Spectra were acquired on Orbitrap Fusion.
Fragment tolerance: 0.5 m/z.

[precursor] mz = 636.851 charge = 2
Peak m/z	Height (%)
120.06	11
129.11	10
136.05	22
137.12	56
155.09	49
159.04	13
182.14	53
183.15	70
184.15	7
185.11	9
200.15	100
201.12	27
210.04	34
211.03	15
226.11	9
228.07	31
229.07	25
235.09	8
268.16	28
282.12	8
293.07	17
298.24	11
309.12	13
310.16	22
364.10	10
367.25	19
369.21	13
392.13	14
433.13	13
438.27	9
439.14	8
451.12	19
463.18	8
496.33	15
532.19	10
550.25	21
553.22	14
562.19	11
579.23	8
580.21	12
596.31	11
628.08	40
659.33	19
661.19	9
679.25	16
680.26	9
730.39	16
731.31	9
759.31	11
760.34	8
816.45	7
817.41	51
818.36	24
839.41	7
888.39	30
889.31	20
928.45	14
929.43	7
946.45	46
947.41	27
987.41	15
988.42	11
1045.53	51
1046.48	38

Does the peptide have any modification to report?
Yes, the peptide carries a heavy SILAC label on K11.

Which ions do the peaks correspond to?
155.09 is y1 | 268.16 is y2 | 367.25 is y3 | 496.33 is y4 | 659.33 is y5 | 730.39 is y6 | 817.41 is y7 | 946.45 is y8 | 1045.53 is y9 | 228.07 is b2 | 137.12 is y1-H2O | 928.45 is y8-H2O | 210.04 is b2-H2O | 309.12 is b3-H2O | 310.16 is b3-NH3 | 438.27 is b4-H2O | 596.31 is b6-H2O | 759.31 is b7-H2O | 888.39 is b8-H2O | 987.41 is b9-H2O | 200.15 is a2 | 628.08 is parent-H2O++ | 136.05 is immonium Y | 731.31 is y6 M+1 | 818.36 is y7 M+1 | 947.41 is y8 M+1 | 1046.48 is y9 M+1

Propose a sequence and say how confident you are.
1) QVVESAYEVIK(+8)	0.99